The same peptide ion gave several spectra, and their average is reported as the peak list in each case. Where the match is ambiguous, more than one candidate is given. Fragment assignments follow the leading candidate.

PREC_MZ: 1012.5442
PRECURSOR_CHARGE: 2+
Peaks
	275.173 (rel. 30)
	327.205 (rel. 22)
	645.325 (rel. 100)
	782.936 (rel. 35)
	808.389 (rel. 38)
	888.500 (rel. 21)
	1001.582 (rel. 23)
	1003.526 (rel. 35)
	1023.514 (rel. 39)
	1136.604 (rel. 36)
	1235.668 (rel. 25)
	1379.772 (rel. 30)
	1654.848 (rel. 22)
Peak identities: {"y_3 +GAK": 275.17, "y_7": 645.33, "y_8 +Y": 808.39, "y_10 +SK": 1023.51, "y_11 +I": 1136.60, "y_12 +V": 1235.67, "y_15 +YQQ": 1654.85, "b_8": 888.50, "b_9 +I": 1001.58, "b_12 +SKY": 1379.77}
Interpretation: AKAVYQQVISKYPGTDGAK
Confidence: probable, 90%
PTMs: none | Formula: C91H146N24O28 | Theoretical neutral mass: 2023.0738 Da | Share of listed intensity explained: 80% | Cleavages seen: 7 of 18 | Source protein: Cell division coordinator CpoB (cpoB, P45955) | Position in protein: 236-254 | Stretches of unproven order: A1-V4, Y5-Q7, S10-K11, P13-D16, G17-K19

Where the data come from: The biological material was derived from Escherichia coli. The peptide ions were fragmented by HCD.